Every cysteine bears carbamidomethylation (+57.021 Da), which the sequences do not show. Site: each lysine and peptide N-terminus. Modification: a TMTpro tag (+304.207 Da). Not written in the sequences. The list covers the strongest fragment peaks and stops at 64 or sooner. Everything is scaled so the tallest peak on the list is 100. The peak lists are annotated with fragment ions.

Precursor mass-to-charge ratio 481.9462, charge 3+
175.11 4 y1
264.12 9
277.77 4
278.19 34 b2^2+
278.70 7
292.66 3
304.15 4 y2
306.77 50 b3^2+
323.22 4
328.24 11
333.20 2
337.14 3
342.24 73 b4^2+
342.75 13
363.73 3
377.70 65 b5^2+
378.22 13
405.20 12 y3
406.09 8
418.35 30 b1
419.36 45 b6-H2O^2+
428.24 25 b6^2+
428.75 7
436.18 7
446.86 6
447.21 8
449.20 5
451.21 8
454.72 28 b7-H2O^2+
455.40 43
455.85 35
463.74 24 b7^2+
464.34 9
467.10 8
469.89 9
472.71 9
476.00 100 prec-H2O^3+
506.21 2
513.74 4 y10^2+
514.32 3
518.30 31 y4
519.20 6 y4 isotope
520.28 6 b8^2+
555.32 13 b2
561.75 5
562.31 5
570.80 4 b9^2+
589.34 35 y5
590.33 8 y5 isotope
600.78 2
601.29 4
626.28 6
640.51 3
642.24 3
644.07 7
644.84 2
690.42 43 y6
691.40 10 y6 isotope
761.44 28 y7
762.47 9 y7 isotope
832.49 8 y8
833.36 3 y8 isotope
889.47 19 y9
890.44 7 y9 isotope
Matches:
#1 LHGAATAITER [99%]
Mods: only the fixed ones | Elemental formula: C56[13C]7H107N17[15N]2O19 | Theoretical neutral mass: 1442.8166 Da | Intensity explained: 72%

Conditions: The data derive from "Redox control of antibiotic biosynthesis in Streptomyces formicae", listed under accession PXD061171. Sample source (organism): Streptomyces formicae. Conditions of this sample: material: whole-cell biomass; medium: SFM agar; time: 5 days growth. The peptides come from proteins digested with trypsin. Setup: Orbitrap Eclipse, CID. Fragment masses are of low resolution, good to about 0.5 m/z.